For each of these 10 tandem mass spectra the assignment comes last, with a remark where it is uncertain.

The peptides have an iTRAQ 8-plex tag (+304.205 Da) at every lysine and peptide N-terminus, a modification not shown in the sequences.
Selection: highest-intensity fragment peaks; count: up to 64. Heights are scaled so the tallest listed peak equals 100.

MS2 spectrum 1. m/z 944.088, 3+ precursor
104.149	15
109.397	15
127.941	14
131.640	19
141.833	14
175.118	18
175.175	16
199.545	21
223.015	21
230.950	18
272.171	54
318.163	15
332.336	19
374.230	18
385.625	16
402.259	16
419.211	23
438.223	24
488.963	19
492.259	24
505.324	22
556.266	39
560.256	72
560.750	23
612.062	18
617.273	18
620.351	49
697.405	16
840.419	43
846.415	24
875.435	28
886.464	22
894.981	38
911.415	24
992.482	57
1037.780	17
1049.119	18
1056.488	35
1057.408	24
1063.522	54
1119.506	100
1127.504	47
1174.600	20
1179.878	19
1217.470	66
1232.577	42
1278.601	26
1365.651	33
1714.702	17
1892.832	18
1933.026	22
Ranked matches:
- SLDGS(ph)EEDLASSQATDGNIHM(ox)PR (confidence 0.98)
Monoisotopic mass: 2829.2431 Da
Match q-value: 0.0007
Observed mass: 2829.242 Da
Ions assigned: 1119.506 [b8-H3PO4] | 1217.470 [b8] | 992.482 [y9-CH4SO] | 272.171 [y2] | 1063.522 [y10-CH4SO] | 620.351 [b3] | 1127.504 [y10] | 840.419 [y7] | 1232.577 [b9-H3PO4] | 556.266 [y4] | 1056.488 [y9] | 1365.651 [y13-CH4SO] | 875.435 [b6-H3PO4] | 911.415 [p-H3PO4^3] | 419.211 [y3] | 505.324 [b2] | 175.118 [y1] | 1892.832 [b16-H3PO4]

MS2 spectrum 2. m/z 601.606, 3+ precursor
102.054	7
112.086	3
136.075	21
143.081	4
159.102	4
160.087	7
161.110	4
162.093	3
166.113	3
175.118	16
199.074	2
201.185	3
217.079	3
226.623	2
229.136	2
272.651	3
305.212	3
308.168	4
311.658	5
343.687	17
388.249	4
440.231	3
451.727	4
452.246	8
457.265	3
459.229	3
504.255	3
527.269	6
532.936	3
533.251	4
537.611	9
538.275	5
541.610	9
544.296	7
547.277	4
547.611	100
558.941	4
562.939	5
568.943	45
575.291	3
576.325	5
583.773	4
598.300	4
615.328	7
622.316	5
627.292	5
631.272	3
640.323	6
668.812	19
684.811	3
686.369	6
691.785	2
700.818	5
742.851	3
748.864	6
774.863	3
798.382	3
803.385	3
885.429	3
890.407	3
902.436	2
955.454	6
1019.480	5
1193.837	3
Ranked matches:
- M(ox)STYSEAASGS(ph)RR (confidence 0.80)
- M(ox)STYSEAAS(ph)GSRR (confidence 0.20)
Positional isomers that this scan does not fully resolve.
Observed mass: 1801.796 Da
Ions assigned (best match): 568.943 [p-H3PO4^3] | 136.075 [immonium Y] | 343.687 [y7-H3PO4^2] | 175.118 [y1] | 452.246 [b1] | 544.296 [y5-H3PO4] | 102.054 [immonium E] | 615.328 [y6-H3PO4] | 686.369 [y7-H3PO4] | 640.323 [b3] | 622.316 [b3-H2O] | 627.292 [y12-H3PO4^2] | 576.325 [b3-CH4SO] | 451.727 [y9-H3PO4^2] | 143.081 [int. AA] | 533.251 [y10-H3PO4^2] | 583.773 [y11-H3PO4^2] | 308.168 [y6-H3PO4^2] | 457.265 [y4-H3PO4] | 166.113 [y2^2] | 217.079 [int. SE] | 272.651 [y5-H3PO4^2] | 803.385 [b4] | 305.212 [intact tag] | 112.086 [immonium R-NH3] | 890.407 [b5] | 902.436 [y9-H3PO4] | 229.136 [y4-H3PO4^2]

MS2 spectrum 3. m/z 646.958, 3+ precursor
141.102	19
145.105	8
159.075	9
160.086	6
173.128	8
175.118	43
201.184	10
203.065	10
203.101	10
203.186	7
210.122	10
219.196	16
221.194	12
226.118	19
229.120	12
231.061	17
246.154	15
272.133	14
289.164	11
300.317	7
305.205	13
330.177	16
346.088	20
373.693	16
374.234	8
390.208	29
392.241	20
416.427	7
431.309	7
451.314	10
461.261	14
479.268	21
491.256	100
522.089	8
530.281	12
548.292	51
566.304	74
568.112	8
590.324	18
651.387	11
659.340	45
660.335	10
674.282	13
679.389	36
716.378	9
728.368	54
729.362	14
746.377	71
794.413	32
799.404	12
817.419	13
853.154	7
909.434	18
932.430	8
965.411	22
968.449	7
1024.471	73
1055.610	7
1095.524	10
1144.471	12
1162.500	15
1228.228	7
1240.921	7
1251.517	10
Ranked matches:
- SSSLDDDASS(ph)VTTNR (confidence 0.95)
Monoisotopic mass: 1937.8522 Da
Observed mass: 1937.852 Da
Ions assigned: 491.256 [y4] | 566.304 [b3] | 1024.471 [b7] | 746.377 [y7-H3PO4] | 548.292 [b3-H2O] | 659.340 [y6-H3PO4] | 175.118 [y1] | 679.389 [b4] | 794.413 [b5] | 390.208 [y3] | 479.268 [b2] | 392.241 [b1] | 346.088 [int. DDD] | 590.324 [y5] | 909.434 [b6] | 231.061 [int. DD] | 373.693 [y7-H3PO4^2] | 330.177 [y6-H3PO4^2] | 1162.500 [y11-H3PO4] | 272.133 [y2-NH3] | 461.261 [b2-H2O] | 817.419 [y8-H3PO4] | 289.164 [y2] | 203.101 [int. TT] | 1095.524 [b8] | 203.065 [int. DD-CO] | 159.075 [int. AS] | 932.430 [y9-H3PO4]

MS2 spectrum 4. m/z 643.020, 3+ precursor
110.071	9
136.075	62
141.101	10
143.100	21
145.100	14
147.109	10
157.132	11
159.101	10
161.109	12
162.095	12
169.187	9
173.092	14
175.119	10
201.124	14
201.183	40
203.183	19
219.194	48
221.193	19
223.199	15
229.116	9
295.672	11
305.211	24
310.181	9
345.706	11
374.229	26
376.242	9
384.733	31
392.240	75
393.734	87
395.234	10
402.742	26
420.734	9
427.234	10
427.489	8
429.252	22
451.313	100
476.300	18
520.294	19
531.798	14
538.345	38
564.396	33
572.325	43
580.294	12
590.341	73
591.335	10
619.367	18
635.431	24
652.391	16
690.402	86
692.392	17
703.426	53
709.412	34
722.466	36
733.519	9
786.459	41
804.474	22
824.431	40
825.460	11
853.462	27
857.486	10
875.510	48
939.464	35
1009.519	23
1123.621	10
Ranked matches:
- SPTITALDDGNSK (confidence 0.99)
Monoisotopic mass: 1926.0519 Da
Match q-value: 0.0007
Observed mass: 1926.038 Da
Ions assigned: 451.313 [y1] | 392.240 [b1] | 590.341 [b3] | 703.426 [b4] | 875.510 [b6] | 786.459 [b5-H2O] | 824.431 [y5] | 538.345 [y2] | 939.464 [y6] | 709.412 [y4] | 305.211 [intact tag] | 804.474 [b5] | 692.392 [y4-NH3] | 652.391 [y3]

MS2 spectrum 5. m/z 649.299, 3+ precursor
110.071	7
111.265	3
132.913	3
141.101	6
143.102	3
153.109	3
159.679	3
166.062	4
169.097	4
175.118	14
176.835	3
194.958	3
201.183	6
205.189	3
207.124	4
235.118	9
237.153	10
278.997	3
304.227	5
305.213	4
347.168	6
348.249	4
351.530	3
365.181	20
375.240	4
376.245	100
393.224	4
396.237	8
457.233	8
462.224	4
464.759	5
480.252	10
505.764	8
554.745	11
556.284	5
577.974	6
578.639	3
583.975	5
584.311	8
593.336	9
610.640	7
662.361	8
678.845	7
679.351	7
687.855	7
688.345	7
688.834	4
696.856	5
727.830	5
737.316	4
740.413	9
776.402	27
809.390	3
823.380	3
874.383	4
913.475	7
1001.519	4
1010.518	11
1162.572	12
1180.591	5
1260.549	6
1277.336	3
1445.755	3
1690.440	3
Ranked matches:
- APPS(ph)TPHNS(ph)ISFAR (confidence 0.70)
- APPST(ph)PHNS(ph)ISFAR (confidence 0.25)
Positional isomers that this scan does not fully resolve.
Observed mass: 1944.875 Da
Ions assigned (best match): 376.245 [b1] | 776.402 [y7-H3PO4] | 175.118 [y1] | 554.745 [y9^2] | 1010.518 [y9-H3PO4] | 480.252 [y4] | 235.118 [int. PH] | 740.413 [b5-H3PO4] | 593.336 [y5] | 662.361 [y6-H3PO4] | 505.764 [y9-H3PO4^2] | 457.233 [y8-H3PO4^2] | 110.071 [immonium H] | 556.284 [y10-H3PO4^2] | 305.213 [intact tag] | 393.224 [y3] | 207.124 [int. PH-CO] | 874.383 [y7] | 348.249 [a1]

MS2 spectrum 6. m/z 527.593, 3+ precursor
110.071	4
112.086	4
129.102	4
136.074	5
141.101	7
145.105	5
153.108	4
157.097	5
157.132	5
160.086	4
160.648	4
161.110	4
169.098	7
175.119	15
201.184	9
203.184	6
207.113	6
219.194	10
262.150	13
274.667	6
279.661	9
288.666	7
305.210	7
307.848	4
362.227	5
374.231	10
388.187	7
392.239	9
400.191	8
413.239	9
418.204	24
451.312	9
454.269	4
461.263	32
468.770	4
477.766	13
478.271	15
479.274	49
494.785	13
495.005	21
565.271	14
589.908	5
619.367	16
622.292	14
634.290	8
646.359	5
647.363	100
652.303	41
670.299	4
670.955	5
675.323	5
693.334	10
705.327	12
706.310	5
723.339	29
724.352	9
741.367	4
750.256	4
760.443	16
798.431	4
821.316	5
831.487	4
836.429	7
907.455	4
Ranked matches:
- SSPALASFSS(ph)SR (confidence 0.70)
- SSPALASFS(ph)SSR (confidence 0.25)
Positional isomers that this scan does not fully resolve.
Observed mass: 1579.757 Da
Ions assigned (best match): 647.363 [b4] | 479.274 [b2] | 652.303 [y6-H3PO4] | 461.263 [b2-H2O] | 723.339 [y7-H3PO4] | 418.204 [y4-H3PO4] | 619.367 [a4] | 760.443 [b5] | 175.119 [y1] | 565.271 [y5-H3PO4] | 262.150 [y2] | 392.239 [b1] | 141.101 [int. PA-CO] | 836.429 [y8-H3PO4] | 169.098 [int. PA] | 305.210 [intact tag] | 821.316 [y7] | 831.487 [b6] | 907.455 [y9-H3PO4] | 112.086 [immonium R-NH3]

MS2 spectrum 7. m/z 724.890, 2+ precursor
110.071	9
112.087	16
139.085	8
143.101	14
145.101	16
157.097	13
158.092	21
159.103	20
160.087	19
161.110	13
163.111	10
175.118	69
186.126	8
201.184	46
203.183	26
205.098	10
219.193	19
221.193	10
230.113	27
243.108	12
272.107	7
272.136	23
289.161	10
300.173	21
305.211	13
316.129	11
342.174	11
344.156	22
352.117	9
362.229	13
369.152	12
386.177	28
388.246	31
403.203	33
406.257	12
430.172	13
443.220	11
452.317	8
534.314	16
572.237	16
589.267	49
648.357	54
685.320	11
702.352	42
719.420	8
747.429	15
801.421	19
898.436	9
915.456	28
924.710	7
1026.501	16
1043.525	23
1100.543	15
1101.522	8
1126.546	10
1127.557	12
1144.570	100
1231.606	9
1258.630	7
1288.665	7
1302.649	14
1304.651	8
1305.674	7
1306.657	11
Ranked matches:
- TQNVLGENNR (confidence 0.99)
Monoisotopic mass: 1447.7686 Da
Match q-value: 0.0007
Observed mass: 1447.765 Da
Ions assigned: 175.118 [y1] | 648.357 [b3] | 589.267 [y5] | 702.352 [y6] | 403.203 [y3] | 386.177 [y3-NH3] | 915.456 [y8] | 272.136 [y2-NH3] | 1043.525 [y9] | 158.092 [y1-NH3] | 801.421 [y7] | 112.087 [immonium R-NH3] | 534.314 [b2] | 1026.501 [y9-NH3] | 572.237 [y5-NH3] | 747.429 [b4] | 305.211 [intact tag] | 406.257 [b1] | 243.108 [int. QN] | 685.320 [y6-NH3] | 342.174 [int. QNV] | 289.161 [y2] | 898.436 [y8-NH3]

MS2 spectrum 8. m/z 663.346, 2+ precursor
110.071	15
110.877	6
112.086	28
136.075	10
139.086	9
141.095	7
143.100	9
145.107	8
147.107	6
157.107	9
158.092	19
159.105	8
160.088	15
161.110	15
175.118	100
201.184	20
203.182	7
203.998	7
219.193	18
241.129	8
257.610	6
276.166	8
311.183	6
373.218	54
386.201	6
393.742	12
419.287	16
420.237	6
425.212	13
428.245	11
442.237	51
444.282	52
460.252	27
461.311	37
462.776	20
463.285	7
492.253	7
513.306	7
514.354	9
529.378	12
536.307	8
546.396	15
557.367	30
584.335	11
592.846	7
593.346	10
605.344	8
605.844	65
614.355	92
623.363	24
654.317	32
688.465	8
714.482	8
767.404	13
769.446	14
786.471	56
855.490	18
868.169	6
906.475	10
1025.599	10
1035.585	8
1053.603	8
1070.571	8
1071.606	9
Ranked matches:
- RIPDS(ph)PTR (confidence 0.99)
Monoisotopic mass: 1324.6807 Da
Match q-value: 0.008
Observed mass: 1324.677 Da
Ions assigned: 175.118 [y1] | 614.355 [p-H3PO4^2] | 786.471 [b4] | 373.218 [y3] | 442.237 [y4-H3PO4] | 461.311 [b1] | 654.317 [y6-H3PO4] | 557.367 [b2-NH3] | 112.086 [immonium R-NH3] | 158.092 [y1-NH3] | 855.490 [b5-H3PO4] | 546.396 [a2] | 769.446 [b4-NH3] | 767.404 [y7-H3PO4] | 393.742 [b4^2] | 157.107 [y1-H2O] | 276.166 [y2] | 1053.603 [b7-H3PO4]

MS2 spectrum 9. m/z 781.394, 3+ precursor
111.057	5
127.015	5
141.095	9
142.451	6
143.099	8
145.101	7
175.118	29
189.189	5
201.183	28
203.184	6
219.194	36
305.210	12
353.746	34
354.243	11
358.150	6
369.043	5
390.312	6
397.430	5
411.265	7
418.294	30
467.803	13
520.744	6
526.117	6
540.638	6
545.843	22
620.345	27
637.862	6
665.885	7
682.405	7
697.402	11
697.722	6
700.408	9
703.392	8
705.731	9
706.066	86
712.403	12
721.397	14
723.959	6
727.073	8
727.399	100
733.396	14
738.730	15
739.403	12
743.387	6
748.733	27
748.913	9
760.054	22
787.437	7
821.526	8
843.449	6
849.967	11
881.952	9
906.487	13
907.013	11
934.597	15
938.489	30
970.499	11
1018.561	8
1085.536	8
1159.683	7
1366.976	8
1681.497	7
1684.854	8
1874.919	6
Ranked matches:
- LSDM(ox)M(ox)GNS(ph)GVLDKVR (confidence 0.99)
Monoisotopic mass: 2341.1632 Da
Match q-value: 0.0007
Observed mass: 2341.160 Da
Ions assigned: 353.746 [y3^2] | 418.294 [b1] | 175.118 [y1] | 620.345 [b3] | 748.733 [p-H3PO4^3] | 545.843 [y7^2] | 760.054 [p-CH4SO^3] | 934.597 [y5] | 467.803 [y5^2] | 739.403 [y11-H3PO4^2] | 305.210 [intact tag] | 703.392 [b4-CH4SO] | 821.526 [y4] | 665.885 [y10-H3PO4^2] | 411.265 [y4^2]

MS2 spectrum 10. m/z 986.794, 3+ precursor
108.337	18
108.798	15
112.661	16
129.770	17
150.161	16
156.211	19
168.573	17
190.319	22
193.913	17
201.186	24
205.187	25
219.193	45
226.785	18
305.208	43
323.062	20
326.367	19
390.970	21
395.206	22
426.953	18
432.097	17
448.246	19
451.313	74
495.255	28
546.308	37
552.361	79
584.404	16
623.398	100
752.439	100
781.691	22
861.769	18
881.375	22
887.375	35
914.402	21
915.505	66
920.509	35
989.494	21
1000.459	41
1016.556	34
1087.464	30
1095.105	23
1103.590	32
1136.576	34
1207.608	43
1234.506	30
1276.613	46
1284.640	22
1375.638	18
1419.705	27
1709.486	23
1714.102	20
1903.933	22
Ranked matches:
- TAS(ph)SSSLSEASFDGGSSTYEATK (confidence 0.55)
- T(ph)ASSSSLSEASFDGGSSTYEATK (confidence 0.20)
- TASS(ph)SSLSEASFDGGSSTYEATK (confidence 0.15)
- TASSS(ph)SLSEASFDGGSSTYEATK (confidence 0.10)
Positional isomers that this scan does not fully resolve.
Observed mass: 2957.360 Da
Ions assigned (best match): 752.439 [y4] | 623.398 [y3] | 552.361 [y2] | 451.313 [y1] | 915.505 [y5] | 305.208 [intact tag] | 1207.608 [b10-H3PO4] | 1000.459 [b7-H2O] | 546.308 [b3-H3PO4] | 920.509 [b7-H3PO4] | 887.375 [b6-H2O] | 1136.576 [b9-H3PO4] | 1016.556 [y6] | 1103.590 [y7] | 1419.705 [y11]

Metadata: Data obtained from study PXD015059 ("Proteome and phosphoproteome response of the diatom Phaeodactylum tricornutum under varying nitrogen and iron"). The sample originates from Phaeodactylum tricornutum. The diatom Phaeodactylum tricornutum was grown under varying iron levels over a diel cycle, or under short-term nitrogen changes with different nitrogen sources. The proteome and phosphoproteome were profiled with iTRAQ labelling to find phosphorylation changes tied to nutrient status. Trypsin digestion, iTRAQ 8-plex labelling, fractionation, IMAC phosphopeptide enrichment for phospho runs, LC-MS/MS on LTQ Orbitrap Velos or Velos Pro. Protein digestion was performed with trypsin. Run on LTQ Orbitrap Velos.